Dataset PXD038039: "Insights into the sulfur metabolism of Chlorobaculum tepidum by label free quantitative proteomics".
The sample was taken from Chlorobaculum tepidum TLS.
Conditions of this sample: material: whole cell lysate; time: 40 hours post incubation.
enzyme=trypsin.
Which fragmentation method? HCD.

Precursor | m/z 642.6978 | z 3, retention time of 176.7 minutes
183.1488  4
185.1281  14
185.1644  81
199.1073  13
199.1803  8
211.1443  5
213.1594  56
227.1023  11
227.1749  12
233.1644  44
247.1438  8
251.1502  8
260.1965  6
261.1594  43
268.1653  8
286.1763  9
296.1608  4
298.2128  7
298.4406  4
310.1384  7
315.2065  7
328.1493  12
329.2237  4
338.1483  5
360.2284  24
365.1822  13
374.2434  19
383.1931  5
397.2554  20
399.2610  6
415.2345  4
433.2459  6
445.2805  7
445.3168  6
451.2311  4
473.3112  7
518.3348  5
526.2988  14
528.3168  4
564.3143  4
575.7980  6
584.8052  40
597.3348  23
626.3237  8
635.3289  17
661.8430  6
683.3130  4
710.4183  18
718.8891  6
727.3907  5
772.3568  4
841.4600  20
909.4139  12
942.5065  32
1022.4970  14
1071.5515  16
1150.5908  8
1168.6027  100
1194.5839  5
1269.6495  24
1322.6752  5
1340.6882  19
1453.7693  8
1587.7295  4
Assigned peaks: 260.1965 [y2+ +LK] | 397.2554 [y3+ +H] | 526.2988 [y4+ +E] | 597.3348 [y5+ +A] | 710.4183 [y6+ +L] | 841.4600 [y7+ +M] | 942.5065 [y8+ +T] | 1071.5515 [y9+ +E] | 1168.6027 [y10+ +P] | 584.8052 [y10++] | 1269.6495 [y11+ +T] | 635.3289 [y11++] | 1340.6882 [y12+ +A] | 1453.7693 [y13+ +L] | 727.3907 [y13++] | 213.1594 [b2+ +IV] | 360.2284 [b3+ +F] | 473.3112 [b4+ +L] | 1150.5908 [y10-H2O+] | 575.7980 [y10-H2O++] | 626.3237 [y11-H2O++] | 1322.6752 [y12-H2O+] | 661.8430 [y12-H2O++] | 185.1644 [a2+] | 445.3168 [a4+] | 185.1281 [int LA] | 199.1073 [int TP] | 199.1803 [int LL-CO] | 227.1023 [int PE] | 227.1749 [int LL] | 233.1644 [int FL-CO] | 247.1438 [int VF] | 251.1502 [int HL] | 261.1594 [int FL] | 268.1653 [int LAT-H2O] | 286.1763 [int LAT] | 298.2128 [int LLA] | 310.1384 [int TPE-H2O] | 328.1493 [int TPE] | 338.1483 [int AEH] | 374.2434 [int FLL] | 399.2610 [int LLAT] | 445.2805 [int FLLA] | 451.2311 [int LAEH]
Proposed peptides: {"IVFLLATPETMLAEHLK": "99%"}
PTMs: none
Calculated monoisotopic mass: 1925.0696 Da
Precursor mass error: +1.0 ppm
Intensity explained: 87%
Bond coverage: 14 of 16
Taxon: Chlorobaculum tepidum
Order not fixed by the main ion series: I1-V2, L16-K17